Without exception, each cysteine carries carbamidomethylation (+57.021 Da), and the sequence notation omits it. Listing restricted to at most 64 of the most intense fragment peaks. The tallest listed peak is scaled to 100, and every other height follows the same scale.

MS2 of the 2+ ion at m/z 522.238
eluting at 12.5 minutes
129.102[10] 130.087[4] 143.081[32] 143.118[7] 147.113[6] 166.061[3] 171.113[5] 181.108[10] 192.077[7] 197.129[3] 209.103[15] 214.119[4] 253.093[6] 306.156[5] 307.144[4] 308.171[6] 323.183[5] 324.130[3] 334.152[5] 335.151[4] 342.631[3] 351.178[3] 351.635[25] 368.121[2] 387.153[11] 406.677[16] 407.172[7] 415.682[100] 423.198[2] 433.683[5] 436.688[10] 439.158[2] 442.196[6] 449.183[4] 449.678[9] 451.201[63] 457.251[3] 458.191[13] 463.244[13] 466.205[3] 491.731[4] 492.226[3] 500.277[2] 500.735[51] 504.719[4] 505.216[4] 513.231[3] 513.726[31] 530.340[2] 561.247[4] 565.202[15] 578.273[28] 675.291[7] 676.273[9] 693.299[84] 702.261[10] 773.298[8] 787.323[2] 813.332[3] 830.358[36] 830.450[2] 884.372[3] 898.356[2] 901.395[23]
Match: [+43.0058]-VAHDDRCK, probability 0.80; alternatively none of these, probability 0.20
Precursor neutral mass: 1042.461 Da
Peak assignments: 147.113 (y1) | 307.144 (y2) | 463.244 (y3) | 578.273 (y4) | 693.299 (y5) | 830.358 (y6) | 415.682 (y6 2+) | 901.395 (y7) | 451.201 (y7 2+) | 143.081 (b1) | 214.119 (b2) | 351.178 (b3) | 466.205 (b4) | 449.183 (b7 2+) | 129.102 (y1-H2O) | 130.087 (y1-NH3) | 561.247 (y4-NH3) | 675.291 (y5-H2O) | 676.273 (y5-NH3) | 813.332 (y6-NH3) | 406.677 (y6-H2O 2+) | 407.172 (y6-NH3 2+) | 884.372 (y7-NH3) | 442.196 (y7-H2O 2+) | 323.183 (a3) | 513.231 (precursor-H2O 2+) | 513.726 (precursor-NH3 2+) | 181.108 (internal AH-CO) | 209.103 (internal AH) | 253.093 (internal HD) | 324.130 (internal AHD) | 368.121 (internal HDD) | 439.158 (internal AHDD)

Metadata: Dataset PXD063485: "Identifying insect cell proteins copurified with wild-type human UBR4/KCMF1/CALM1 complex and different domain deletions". Sample: Trichoplusia ni. The digest was prepared with trypsin. Data were collected with HCD fragmentation on Orbitrap Exploris 480.